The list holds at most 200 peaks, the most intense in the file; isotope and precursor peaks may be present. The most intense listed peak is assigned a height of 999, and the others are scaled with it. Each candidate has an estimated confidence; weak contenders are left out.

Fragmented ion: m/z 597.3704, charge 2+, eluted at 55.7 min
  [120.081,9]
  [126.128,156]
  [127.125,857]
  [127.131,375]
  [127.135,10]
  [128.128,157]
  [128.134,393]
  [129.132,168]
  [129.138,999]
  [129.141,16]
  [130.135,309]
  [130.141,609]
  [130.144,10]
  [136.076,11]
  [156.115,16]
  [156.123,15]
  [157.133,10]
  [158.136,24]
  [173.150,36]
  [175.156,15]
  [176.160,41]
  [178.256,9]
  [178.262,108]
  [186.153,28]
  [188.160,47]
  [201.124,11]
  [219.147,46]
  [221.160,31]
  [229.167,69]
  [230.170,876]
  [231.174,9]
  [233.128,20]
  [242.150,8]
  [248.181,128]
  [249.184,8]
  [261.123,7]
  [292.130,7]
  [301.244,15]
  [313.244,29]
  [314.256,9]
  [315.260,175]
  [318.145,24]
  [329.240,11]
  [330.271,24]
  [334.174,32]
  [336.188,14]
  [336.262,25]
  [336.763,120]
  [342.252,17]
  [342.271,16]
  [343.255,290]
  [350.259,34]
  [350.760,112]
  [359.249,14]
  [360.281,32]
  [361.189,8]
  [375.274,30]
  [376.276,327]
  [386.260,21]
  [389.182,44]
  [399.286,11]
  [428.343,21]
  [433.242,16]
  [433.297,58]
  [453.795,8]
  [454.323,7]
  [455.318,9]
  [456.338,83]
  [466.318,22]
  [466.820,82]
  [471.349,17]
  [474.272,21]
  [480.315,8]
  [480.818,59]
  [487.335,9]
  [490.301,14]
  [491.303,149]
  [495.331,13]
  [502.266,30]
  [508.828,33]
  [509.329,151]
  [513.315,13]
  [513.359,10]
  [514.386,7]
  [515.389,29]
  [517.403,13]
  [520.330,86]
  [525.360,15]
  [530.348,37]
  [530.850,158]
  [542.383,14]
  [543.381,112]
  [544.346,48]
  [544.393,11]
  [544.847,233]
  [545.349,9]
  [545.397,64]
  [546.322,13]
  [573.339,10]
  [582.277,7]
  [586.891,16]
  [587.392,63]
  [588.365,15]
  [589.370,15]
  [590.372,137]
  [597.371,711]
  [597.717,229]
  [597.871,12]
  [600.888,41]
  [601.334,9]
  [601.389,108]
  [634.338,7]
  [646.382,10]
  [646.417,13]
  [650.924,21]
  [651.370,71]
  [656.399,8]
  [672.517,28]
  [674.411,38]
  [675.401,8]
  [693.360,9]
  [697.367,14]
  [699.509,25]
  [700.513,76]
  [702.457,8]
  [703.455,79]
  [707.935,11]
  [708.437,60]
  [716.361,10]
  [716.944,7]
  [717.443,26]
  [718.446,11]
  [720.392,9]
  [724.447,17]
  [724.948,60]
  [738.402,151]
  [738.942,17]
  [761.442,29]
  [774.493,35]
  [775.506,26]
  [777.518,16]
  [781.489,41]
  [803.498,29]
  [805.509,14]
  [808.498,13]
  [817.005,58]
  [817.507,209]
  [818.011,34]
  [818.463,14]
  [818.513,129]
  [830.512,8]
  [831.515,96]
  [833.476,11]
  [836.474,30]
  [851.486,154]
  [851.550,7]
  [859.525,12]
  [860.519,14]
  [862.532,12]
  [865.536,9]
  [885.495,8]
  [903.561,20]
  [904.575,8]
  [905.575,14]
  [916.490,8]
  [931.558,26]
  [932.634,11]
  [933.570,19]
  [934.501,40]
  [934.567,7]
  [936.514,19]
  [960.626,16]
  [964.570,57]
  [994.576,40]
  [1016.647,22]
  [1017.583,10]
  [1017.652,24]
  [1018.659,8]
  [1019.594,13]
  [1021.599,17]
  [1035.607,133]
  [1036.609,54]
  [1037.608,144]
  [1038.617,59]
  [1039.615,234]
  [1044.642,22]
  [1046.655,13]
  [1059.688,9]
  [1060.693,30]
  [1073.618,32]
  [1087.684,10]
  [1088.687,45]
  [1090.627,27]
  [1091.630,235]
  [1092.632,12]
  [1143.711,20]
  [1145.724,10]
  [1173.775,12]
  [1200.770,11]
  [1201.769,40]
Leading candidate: [TMT6plex]-LLSMSGK[TMT6plex]
Match probability: 99%
Alternatives: nothing close
Mods: a TMT 6/10/11-plex tag on the N-terminus and a TMT 6/10/11-plex tag on K7
Formula: C47[13C]8H98N10[15N]2O14S
Intensity explained: 54%
Stretches of unproven order: none
Assignments: {"129.14": "tag reporter", "230.17": "cleaved tag", "127.13": "tag reporter", "597.37": "precursor++", "130.14": "tag reporter", "128.13": "tag reporter", "127.13": "tag reporter", "376.28": "y1+", "130.14": "tag reporter", "343.26": "b1+", "315.26": "a1+", "129.13": "tag reporter", "128.13": "tag reporter", "126.13": "tag reporter", "851.49": "y6+", "738.40": "y5+", "520.33": "y3+", "456.34": "b2+", "651.37": "y4+", "433.30": "y2+", "674.41": "b4+", "761.44": "b5+", "428.34": "a2+", "129.14": "tag reporter", "588.37": "precursor-H2O++", "525.36": "b3-H2O+", "818.46": "b6+", "359.25": "y1-NH3+", "646.42": "a4+", "597.87": "precursor++ iso1", "833.48": "y6-H2O+", "127.14": "tag reporter", "130.14": "tag reporter", "231.17": "cleaved tag iso1", "720.39": "y5-H2O+", "361.19": "y5-NH3++", "656.40": "b4-H2O+", "634.34": "y4-NH3+"}
Apparently also in the isolation window: [TMT6plex]-LK[TMT6plex]PYGALVDK[TMT6plex] (3+, m/z 597.72): y2+ 491.30, y3+ 590.37, b2+ 700.51, y4+ 703.46, y5+ 774.49, y6+ 831.52, b4+ 960.63, y7+ 994.58, b5+ 1017.65, b6+ 1088.69, y8+ 1091.63, b7+ 1201.77

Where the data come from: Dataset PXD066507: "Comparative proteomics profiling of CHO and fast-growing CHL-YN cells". organism=Cricetulus griseus. Experimental condition: tmt channels: CHO-K1-IgG cells, CHL-YN-IgG cells, lung tissue (triplicates); fraction: 23. Enzyme: trypsin. Peptides were fragmented with HCD and the spectra were recorded on Orbitrap Fusion Lumos.